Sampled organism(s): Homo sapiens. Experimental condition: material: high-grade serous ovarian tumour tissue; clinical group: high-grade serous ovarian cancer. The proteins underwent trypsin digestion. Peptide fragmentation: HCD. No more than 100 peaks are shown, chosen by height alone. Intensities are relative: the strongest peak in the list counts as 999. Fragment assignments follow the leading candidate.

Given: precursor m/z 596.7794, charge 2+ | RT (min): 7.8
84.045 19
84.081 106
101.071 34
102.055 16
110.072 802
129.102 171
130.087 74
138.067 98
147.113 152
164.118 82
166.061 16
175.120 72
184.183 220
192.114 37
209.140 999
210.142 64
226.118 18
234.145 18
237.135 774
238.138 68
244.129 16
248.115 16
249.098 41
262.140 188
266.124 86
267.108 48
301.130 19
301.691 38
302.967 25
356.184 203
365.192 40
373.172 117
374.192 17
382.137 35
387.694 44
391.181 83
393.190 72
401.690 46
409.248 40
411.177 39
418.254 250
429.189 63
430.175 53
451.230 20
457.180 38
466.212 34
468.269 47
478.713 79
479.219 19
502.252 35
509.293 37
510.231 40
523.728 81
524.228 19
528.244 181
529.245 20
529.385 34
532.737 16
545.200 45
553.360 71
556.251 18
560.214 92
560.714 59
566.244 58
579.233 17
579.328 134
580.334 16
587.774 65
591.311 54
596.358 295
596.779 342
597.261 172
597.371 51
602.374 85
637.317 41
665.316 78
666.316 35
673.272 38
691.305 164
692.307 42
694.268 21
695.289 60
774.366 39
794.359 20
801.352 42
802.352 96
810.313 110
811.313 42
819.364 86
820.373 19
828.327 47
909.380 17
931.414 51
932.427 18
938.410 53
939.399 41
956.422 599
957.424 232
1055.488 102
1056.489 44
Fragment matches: [(84.05, "imm. E-H2O"), (84.08, "imm. K-NH3"), (101.07, "imm. Q"), (102.06, "imm. E"), (110.07, "imm. H"), (129.10, "y1-H2O"), (130.09, "y1-NH3"), (147.11, "y1"), (209.14, "a2"), (210.14, "a2 isotope"), (237.14, "b2"), (238.14, "b2 isotope"), (244.13, "y2-H2O"), (249.10, "HE-H2O internal"), (262.14, "y2"), (266.12, "HQ internal"), (267.11, "HE internal"), (301.13, "YH internal"), (356.18, "b3-H2O"), (365.19, "VHQ internal"), (373.17, "y3-H2O"), (374.19, "b3"), (382.14, "HED internal"), (391.18, "y3"), (401.69, "b6++"), (429.19, "HQY internal"), (430.18, "YHE internal"), (466.21, "b7++"), (478.71, "y7++"), (479.22, "y7++ isotope"), (502.25, "b4"), (510.23, "y4-H2O"), (523.73, "b8++"), (524.23, "b8++ isotope"), (528.24, "y4"), (529.25, "y4 isotope"), (545.20, "YHED internal"), (566.24, "HQYH internal"), (587.77, "precursor-H2O++"), (596.78, "precursor++"), (637.32, "a5"), (665.32, "b5"), (666.32, "b5 isotope"), (691.31, "y5"), (692.31, "y5 isotope"), (801.35, "y6-H2O"), (819.36, "y6"), (820.37, "y6 isotope"), (931.41, "b7"), (938.41, "y7-H2O"), (939.40, "y7-NH3"), (956.42, "y7"), (957.42, "y7 isotope"), (1055.49, "y8"), (1056.49, "y8 isotope")]
Candidate sequences: {"HVHQYHEDK": "confident, 99%"}
PTMs: none | Molecular formula: C52H73N17O16 | Precursor mass error: +1.8 ppm | Share of listed intensity explained: 71% | Neutral mass: 1191.544 Da | Stretches of unproven order: none